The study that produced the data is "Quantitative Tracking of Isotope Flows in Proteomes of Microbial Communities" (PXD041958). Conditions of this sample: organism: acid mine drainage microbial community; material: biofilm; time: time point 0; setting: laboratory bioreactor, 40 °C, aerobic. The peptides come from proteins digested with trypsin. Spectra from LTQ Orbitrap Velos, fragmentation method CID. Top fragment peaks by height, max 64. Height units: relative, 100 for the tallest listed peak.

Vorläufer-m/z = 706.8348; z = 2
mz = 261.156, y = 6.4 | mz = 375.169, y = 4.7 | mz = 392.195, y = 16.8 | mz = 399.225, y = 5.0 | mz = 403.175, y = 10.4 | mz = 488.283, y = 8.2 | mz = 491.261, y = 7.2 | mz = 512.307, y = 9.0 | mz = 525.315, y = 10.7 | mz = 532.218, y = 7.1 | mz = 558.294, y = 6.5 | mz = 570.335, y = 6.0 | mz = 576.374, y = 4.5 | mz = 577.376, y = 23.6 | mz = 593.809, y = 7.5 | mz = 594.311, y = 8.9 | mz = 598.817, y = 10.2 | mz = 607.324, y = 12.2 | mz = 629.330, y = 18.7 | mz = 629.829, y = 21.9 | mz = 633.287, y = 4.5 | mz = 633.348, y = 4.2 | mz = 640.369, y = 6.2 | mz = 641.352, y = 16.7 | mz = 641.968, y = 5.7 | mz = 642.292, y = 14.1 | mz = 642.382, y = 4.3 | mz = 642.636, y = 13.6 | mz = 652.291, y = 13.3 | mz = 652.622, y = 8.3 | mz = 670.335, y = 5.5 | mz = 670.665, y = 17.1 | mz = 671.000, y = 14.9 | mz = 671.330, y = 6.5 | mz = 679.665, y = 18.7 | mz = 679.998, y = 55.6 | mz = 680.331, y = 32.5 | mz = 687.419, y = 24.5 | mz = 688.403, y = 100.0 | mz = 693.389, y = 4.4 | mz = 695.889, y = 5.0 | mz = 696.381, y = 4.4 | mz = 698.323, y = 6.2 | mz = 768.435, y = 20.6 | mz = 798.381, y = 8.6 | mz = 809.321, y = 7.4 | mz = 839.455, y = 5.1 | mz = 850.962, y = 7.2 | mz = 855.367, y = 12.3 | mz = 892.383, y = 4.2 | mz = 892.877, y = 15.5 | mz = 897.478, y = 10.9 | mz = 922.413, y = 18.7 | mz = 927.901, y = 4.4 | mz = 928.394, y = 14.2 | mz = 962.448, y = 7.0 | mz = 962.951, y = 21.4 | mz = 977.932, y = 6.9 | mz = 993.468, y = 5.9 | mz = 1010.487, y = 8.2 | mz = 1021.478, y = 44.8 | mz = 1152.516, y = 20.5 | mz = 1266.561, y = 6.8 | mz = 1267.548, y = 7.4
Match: RMDQ[Deamidated]YNLVMNK 90%; else RMDQYN[Deamidated]LVMNK 10%
Mods: deamidation on Q4
Precursor mass error: -2.7 ppm
Intensity explained: 20%
Backbone bonds with an ion: 7 of 10
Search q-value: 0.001
Residues the ladder does not order: R1-D3, Y5-N6
Peak labels for the leading candidate:
261.156 y2
375.169 y3-NH3
392.195 y3
403.175 b3
491.261 y4
532.218 b4
698.323 parent-NH3++
809.321 b6
922.413 b7
993.468 y8-NH3
1010.487 y8
1021.478 b8
1152.516 b9
1266.561 b10